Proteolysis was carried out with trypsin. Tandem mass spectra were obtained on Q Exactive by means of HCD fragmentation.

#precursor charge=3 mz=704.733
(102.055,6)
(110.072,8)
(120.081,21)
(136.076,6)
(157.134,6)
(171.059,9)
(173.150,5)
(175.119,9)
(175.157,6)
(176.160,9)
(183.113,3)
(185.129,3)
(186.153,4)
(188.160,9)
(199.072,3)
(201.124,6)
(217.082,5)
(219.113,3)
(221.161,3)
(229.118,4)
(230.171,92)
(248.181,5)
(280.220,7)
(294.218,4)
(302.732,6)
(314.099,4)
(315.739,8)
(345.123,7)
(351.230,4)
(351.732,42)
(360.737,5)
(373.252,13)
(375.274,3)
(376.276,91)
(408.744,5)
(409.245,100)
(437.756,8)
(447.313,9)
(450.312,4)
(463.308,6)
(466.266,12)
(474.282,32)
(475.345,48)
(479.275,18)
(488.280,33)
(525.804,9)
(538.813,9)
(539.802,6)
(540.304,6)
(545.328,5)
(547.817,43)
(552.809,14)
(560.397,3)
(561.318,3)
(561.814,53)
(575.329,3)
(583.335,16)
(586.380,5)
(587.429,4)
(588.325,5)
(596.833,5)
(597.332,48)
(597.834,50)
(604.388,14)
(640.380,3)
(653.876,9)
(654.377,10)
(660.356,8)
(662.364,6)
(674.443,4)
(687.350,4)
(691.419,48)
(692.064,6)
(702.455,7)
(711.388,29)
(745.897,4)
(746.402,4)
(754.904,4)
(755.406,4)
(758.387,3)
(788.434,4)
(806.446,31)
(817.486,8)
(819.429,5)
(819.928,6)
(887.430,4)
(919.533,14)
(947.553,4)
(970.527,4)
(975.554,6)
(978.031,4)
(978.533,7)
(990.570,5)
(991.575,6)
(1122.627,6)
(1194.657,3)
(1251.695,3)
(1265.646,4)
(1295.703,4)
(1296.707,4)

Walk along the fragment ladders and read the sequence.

Precursor at m/z 704.733 and 3+, hence neutral mass 2111.177 Da.

y ladder (C-terminus first), start = water + proton (19.018):
y1 376.276: +357.258 = K(+229.16)
y2 475.345: +99.069 = V
y3 604.388: +129.043 = E
y4 691.419: +87.031 = S
y5 806.446: +115.027 = D
y6 919.533: +113.087 = L/I
y7 990.570: +71.037 = A
y? 1295.703: +305.133 = an open gap
From the last y ion to the intact peptide (MH+): 816.48 = an open gap

b ions: N-terminus first, starting mass one proton (1.007):
b1 587.429: +586.422 = K(+229.16) with the terminal +229.16
b2 702.455: +115.026 = D
b3 817.486: +115.031 = D
b5 975.554: +158.068 = possibly A + S, or G + T (order not shown)
b6 1122.627: +147.073 = F

Reading, N- to C-terminus: [+229.1629]-K[+229.1629]DD[158.068 Da]FALDSEVK[+229.1629] (unresolved stretches are given as masses). Read L as L or I.

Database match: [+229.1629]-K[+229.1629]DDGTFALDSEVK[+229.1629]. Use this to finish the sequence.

GT weighs 158.069, for the gap of 158.068.
Whole peptide: calculated 2111.172 Da, measured 2111.177.

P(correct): 0.99
Explained peaks: 102.06: E immonium; 120.08: F immonium; 157.13: internal-AL-28; 185.13: internal-AL; 199.07: internal-SE-18; 201.12: internal-LD-28; 217.08: internal-SE; 219.11: internal-FA; 229.12: internal-LD; 230.17: cleaved tag; 294.22: b1^2+; 351.73: b2^2+; 376.28: y1; 409.25: b3^2+; 437.76: b4^2+; 475.35: y2; 479.28: b5-18^2+; 488.28: b5^2+; 552.81: b6-18^2+; 561.81: b6^2+; 586.38: y3-18; 587.43: b1; 588.33: b7-18^2+; 597.33: b7^2+; 597.83: b7^2+ M+1; 604.39: y3; 653.88: b8^2+; 654.38: b8^2+ M+1; 691.42: y4; 702.46: b2; 711.39: b9^2+; 745.90: b10-18^2+; 746.40: b10-18^2+ M+1; 754.90: b10^2+; 755.41: b10^2+ M+1; 788.43: y5-18; 806.45: y5; 817.49: b3; 819.43: b11^2+; 819.93: b11^2+ M+1; 919.53: y6; 947.55: a5; 975.55: b5; 990.57: y7; 1122.63: b6; 1295.70: y10; 1296.71: y10 M+1